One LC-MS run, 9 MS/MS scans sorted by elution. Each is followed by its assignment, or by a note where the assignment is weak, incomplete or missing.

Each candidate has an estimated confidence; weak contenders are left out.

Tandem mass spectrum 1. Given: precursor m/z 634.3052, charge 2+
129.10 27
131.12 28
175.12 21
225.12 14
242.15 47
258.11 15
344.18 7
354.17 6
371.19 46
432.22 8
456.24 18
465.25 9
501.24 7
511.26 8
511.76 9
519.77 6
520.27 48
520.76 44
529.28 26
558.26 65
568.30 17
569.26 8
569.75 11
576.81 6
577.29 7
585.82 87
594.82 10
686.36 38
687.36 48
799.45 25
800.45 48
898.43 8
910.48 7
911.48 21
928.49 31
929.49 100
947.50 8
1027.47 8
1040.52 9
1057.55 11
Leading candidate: IQELKGS[Phospho]QER
Probability correct: 98%
Lower-ranked matches: -
Peaks accounted for: y5-H3PO4 (558.26); b2 (242.15); b3 (371.19); y6-H3PO4 (686.36); y8-H3PO4 (928.49); y7-H3PO4 (799.45); y1 (175.12); b2-NH3 (225.12); y3 (432.22); y9-NH3++ (569.26); y4-H3PO4 (501.24); b3-NH3 (354.17)

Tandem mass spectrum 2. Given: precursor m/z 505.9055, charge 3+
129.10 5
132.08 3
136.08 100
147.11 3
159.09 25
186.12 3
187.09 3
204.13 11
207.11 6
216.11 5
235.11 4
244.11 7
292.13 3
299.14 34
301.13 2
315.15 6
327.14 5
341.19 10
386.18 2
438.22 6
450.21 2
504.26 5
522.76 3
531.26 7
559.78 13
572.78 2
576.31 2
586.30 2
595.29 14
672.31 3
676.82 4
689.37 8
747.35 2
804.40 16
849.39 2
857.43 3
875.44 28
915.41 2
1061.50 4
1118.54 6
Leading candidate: YYAGWADK[Carbamidomethyl]YHGK
Probability correct: 90%
Lower-ranked matches: -
Peaks accounted for: immonium Y (136.08); a2 (299.14); y7 (875.44); immonium W (159.09); y6 (804.40); y10++ (595.29); y9++ (559.78); y2 (204.13); y3 (341.19); y5 (689.37); y8++ (531.26); int(GW) (244.11); int(AGW) (315.15); y9 (1118.54); y7++ (438.22); int(YA-CO) (207.11); y1-H2O (129.10); int(GW-CO) (216.11); y4 (504.26); b2 (327.14); y11++ (676.82); int(YA) (235.11); y2-H2O (186.12); y7-H2O (857.43); y8-NH3++ (522.76); int(YAG) (292.13); y1 (147.11); int(AGWA) (386.18)

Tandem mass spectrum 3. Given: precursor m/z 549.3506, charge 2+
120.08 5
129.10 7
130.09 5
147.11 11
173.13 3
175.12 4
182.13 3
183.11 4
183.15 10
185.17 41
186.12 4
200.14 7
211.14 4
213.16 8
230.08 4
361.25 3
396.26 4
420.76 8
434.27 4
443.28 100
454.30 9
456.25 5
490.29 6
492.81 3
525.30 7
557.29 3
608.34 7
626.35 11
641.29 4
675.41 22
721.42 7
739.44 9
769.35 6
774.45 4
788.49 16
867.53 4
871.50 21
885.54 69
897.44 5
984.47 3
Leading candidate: LVPLK[Carbamidomethyl]ETIK
Probability correct: 75%
Lower-ranked matches: -
Peaks accounted for: y7++ (443.28); y7 (885.54); a2 (185.17); y5 (675.41); y6 (788.49); int(PLK[Carbamidomethyl]ET) (626.35); y1 (147.11); int(PL-CO) (183.15); int(PLK[Carbamidomethyl]ETI) (739.44); b2 (213.16); y1-H2O (129.10); int(PLK[Carbamidomethyl]E) (525.30); y4 (490.29); y1-NH3 (130.09); int(PLK[Carbamidomethyl]) (396.26); int(PL) (211.14); y7-H2O (867.53); y7-H2O++ (434.27); y3 (361.25); y8++ (492.81)

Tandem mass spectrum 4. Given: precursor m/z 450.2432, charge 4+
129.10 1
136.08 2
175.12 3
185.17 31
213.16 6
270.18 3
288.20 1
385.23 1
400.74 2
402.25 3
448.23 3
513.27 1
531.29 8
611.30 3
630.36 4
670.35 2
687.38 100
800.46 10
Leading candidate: VIHHTTPVTSLYC[Carbamidomethyl]LR at M+1
Probability correct: 90%
Lower-ranked matches: -
Peaks accounted for: a2 (185.17); b2 (213.16); y4 (611.30); y1 (175.12); y3 (448.23); immonium Y (136.08); y2 (288.20)

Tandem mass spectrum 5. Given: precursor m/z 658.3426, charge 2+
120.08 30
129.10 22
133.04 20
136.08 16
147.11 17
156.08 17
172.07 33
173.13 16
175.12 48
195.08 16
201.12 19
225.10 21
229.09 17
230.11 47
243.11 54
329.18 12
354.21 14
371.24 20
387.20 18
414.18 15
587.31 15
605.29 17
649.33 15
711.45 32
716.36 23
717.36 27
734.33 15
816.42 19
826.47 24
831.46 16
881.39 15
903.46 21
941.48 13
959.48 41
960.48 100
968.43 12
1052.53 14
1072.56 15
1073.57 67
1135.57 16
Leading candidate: NGALGSVESLPDR at M+1
Probability correct: 90%
Lower-ranked matches: -
Peaks accounted for: y9 isotope (960.48); y10 isotope (1073.57); b3 (243.11); y1 (175.12); y9 (959.48); b2 (172.07); y6 isotope (717.36); y6 (716.36); b3-H2O (225.10); y3 (387.20); y5 (587.31); y10 (1072.56)

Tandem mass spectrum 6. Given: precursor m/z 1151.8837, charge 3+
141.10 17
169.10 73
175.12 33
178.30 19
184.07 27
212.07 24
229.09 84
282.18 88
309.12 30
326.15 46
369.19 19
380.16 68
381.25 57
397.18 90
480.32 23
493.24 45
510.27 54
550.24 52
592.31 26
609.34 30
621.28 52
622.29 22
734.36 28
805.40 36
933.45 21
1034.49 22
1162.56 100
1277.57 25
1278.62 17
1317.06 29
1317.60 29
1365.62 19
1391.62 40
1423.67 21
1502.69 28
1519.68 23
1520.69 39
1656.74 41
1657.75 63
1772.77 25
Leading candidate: NNPAIVVIGNNGQINYDHQNDGATQALASC[Carbamidomethyl]QR at M+1
Probability correct: 30%
Lower-ranked matches: NNPAIVVIGNN[Deamidated]GQINYDHQNDGATQALASC[Carbamidomethyl]QR (confidence 25%); NNPAIVVIGNNGQINYDHQ[Deamidated]NDGATQALASC[Carbamidomethyl]QR (confidence 15%); NNPAIVVIGNNGQINYDHQN[Deamidated]DGATQALASC[Carbamidomethyl]QR (confidence 5%)
Peaks accounted for (top candidate): y11 (1162.56); b4 (397.18); int(PAI) (282.18); b2 (229.09); int(PA) (169.10); b4-NH3 (380.16); y15 isotope (1657.75); int(PAIV) (381.25); b5 (510.27); y5 (621.28); y4 (550.24); b3 (326.15); b5-NH3 (493.24); y15 (1656.74); y13 (1391.62); y14 isotope (1520.69); y7 (805.40); y1 (175.12); b3-NH3 (309.12); b6 (609.34); y6 (734.36); y14-NH3 (1502.69); b6-NH3 (592.31); y12 (1277.57); b2-NH3 (212.07); int(PAIVV) (480.32); y14 (1519.68); y9 (1034.49); y8 (933.45); int(PA-CO) (141.10)

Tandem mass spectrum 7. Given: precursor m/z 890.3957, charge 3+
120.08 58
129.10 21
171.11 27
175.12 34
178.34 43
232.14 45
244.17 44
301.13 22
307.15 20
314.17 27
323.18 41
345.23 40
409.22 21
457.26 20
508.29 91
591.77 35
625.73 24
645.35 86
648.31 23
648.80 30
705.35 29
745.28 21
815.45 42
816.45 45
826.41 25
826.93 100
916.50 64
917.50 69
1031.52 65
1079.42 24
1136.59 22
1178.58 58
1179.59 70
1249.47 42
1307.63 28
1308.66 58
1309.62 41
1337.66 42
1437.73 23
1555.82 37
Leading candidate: AGGC[Carbamidomethyl]C[Carbamidomethyl]HTFGENGLEFDTGIHYIGR at M+1
Probability correct: 85%
Lower-ranked matches: -
Peaks accounted for: y4 (508.29); y5 (645.35); y10 isotope (1179.59); y8 isotope (917.50); y9 (1031.52); y8 (916.50); y10 (1178.58); immonium F (120.08); y7 isotope (816.45); y2 (232.14); y7 (815.45); y5++ (323.18); y3 (345.23); y1 (175.12); y11 (1307.63); int(TGIH) (409.22)

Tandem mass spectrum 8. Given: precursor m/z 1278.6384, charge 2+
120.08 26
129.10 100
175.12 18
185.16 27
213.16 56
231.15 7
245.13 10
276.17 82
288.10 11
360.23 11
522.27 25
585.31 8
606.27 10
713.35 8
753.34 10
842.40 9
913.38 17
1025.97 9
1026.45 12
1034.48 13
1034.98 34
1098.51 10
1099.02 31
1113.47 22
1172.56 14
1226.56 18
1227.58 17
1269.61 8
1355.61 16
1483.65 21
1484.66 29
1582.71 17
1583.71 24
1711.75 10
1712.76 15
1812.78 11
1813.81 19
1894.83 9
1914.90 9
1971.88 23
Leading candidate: VLFKPGTTEVQ[Deamidated]ELSLC[Carbamidomethyl]FGGMADR
Probability correct: 75%
Lower-ranked matches: VLFKPGTTEVQELSLC[Carbamidomethyl]FGGMADR at M+1 (confidence 15%)
Peaks accounted for (top candidate): int(FK) (276.17); b2 (213.16); y19++ (1034.98); y20++ (1099.02); y13 (1484.66); a2 (185.16); immonium F (120.08); y14 (1583.71); y18 (1971.88); y10 (1113.47); y16 (1813.81); y11 (1226.56); y1 (175.12); y8 (913.38); y12 (1355.61); y15 (1712.76); y21++ (1172.56); y9 (1026.45); b3 (360.23); y7 (753.34); y6 (606.27); y19-H2O++ (1025.97); y17 (1914.90); prec-H2O++ (1269.61)

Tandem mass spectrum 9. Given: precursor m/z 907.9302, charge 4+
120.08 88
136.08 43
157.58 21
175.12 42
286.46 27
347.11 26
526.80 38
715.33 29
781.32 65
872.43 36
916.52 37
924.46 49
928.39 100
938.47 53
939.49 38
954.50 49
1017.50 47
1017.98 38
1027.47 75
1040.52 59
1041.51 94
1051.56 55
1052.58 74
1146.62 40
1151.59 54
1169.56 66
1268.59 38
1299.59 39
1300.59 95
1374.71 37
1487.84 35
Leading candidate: ADHGDDVAFVFGSYLWDMNLDLTEEEELLKR at M+1
Probability correct: 90%
Lower-ranked matches: -
Peaks accounted for: b9 (928.39); b13-H2O (1300.59); immonium F (120.08); b10 (1027.47); b8 (781.32); y15++ (924.46); y16++ (1017.50); immonium Y (136.08); y1 (175.12); y9 (1146.62); y11 (1374.71); y7 (916.52)

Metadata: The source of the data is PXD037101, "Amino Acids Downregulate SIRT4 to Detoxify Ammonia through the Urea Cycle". Origin (species): Mus musculus. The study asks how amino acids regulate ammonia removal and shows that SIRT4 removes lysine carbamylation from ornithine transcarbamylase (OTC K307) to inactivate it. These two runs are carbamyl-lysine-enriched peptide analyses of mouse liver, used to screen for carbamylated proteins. Protease for the digest: trypsin. Acquisition: HCD on Orbitrap Fusion Lumos.